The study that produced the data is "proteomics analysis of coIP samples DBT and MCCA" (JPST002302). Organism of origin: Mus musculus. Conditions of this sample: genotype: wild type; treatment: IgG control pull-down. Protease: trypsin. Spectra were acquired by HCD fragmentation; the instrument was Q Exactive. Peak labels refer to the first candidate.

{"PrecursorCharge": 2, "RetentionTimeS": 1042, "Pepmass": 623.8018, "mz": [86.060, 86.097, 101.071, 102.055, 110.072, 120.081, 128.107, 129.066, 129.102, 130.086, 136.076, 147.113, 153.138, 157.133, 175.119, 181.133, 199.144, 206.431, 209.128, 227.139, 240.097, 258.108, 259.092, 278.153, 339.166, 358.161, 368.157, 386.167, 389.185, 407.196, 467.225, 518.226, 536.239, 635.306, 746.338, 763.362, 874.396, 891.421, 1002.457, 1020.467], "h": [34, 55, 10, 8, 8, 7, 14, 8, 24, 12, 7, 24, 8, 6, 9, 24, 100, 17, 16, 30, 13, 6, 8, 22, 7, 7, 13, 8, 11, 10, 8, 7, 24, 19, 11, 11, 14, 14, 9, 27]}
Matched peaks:
147.113: y1 +K
278.153: y2 +M
407.196: y3 +E
536.239: y4 +E
635.306: y5 +V
763.362: y6 +Q
891.421: y7 +Q
1020.467: y8 +E
227.139: b2 +(ac)-AL
129.102: y1-H2O
130.086: y1-NH3
389.185: y3-H2O
518.226: y4-H2O
746.338: y6-NH3
874.396: y7-NH3
1002.457: y8-H2O
209.128: b2-H2O
86.060: a1
199.144: a2
240.097: internal EQ-H2O
258.108: internal EQ
259.092: internal EE
358.161: internal VEE
368.157: internal EQQ-H2O
386.167: internal EQQ
86.097: Imm-L/I
101.071: Imm-Q
102.055: Imm-E
Top hit: (ac)-ALEQQVEEMK (80%)
Precursor neutral mass: 1245.589 Da